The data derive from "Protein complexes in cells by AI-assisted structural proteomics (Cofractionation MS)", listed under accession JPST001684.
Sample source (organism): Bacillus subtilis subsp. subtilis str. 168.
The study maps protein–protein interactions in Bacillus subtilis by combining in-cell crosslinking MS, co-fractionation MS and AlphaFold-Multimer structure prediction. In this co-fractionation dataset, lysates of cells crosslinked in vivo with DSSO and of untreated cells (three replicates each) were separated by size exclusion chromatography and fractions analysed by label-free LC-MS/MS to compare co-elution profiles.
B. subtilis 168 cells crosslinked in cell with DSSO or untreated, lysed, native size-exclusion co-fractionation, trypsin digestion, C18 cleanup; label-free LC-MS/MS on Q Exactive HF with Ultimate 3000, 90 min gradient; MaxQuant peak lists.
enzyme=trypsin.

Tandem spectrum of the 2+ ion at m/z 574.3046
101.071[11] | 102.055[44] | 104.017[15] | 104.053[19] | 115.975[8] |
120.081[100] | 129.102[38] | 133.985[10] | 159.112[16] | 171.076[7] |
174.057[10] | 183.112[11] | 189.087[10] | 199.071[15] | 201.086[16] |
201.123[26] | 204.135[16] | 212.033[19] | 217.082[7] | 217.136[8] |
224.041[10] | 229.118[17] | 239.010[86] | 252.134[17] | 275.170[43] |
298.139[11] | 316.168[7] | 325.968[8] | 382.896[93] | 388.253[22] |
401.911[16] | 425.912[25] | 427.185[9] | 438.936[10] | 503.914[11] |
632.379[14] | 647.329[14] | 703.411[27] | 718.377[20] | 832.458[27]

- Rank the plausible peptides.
  1. ESVEAMIIAGK (99%)

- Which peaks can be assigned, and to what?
  102.055 = a1 | 275.170 = y3 | 129.102 = y1-H2O | 703.411 = y7 | 832.458 = y8 | 388.253 = y4 | 104.053 = Imm-M | 204.135 = y2 | 199.071 = b2-H2O | 632.379 = y6 | 298.139 = b3-H2O | 189.087 = a2 | 427.185 = b4-H2O | 217.082 = b2 | 316.168 = int(AMI)

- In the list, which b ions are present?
  b2.